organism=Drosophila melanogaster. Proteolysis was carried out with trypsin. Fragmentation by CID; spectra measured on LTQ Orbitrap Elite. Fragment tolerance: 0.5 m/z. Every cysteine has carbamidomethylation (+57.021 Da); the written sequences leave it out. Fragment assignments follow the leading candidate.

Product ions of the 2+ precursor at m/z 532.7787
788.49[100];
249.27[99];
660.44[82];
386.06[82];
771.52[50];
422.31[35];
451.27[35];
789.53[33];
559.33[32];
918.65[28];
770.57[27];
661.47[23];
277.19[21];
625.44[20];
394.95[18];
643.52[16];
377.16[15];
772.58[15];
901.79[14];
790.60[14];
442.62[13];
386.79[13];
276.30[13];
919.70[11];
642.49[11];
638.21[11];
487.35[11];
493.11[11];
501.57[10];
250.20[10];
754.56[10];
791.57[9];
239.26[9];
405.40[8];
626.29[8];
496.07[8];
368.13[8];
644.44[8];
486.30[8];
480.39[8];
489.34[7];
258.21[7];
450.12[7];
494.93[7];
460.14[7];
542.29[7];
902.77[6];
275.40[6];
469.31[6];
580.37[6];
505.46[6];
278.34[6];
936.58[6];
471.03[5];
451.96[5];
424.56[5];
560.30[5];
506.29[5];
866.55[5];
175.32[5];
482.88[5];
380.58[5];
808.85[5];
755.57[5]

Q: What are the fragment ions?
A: 275.40 -> y2 +QK, 422.31 -> y3 +F, 559.33 -> y4 +H, 660.44 -> y5 +T, 788.49 -> y6 +Q, 394.95 -> y6^2, 901.79 -> y7 +L, 451.27 -> y7^2, 277.19 -> b2 +YL, 405.40 -> b3 +Q, 643.52 -> b5 +TH, 918.65 -> b7 +FQ, 258.21 -> y2-NH3, 542.29 -> y4-NH3, 642.49 -> y5-H2O, 770.57 -> y6-H2O, 489.34 -> b4-NH3, 625.44 -> b5-H2O, 249.27 -> a2, 377.16 -> a3, 560.30 -> y4+i, 626.29 -> b5-H2O+i, 644.44 -> b5+i, 661.47 -> y5+i, 789.53 -> y6+i, 902.77 -> y7+i, 919.70 -> b7+i

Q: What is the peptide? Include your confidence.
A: YLQTHFQK
Probability correct: 99%

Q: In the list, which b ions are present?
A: b2, b3, b5 and b7.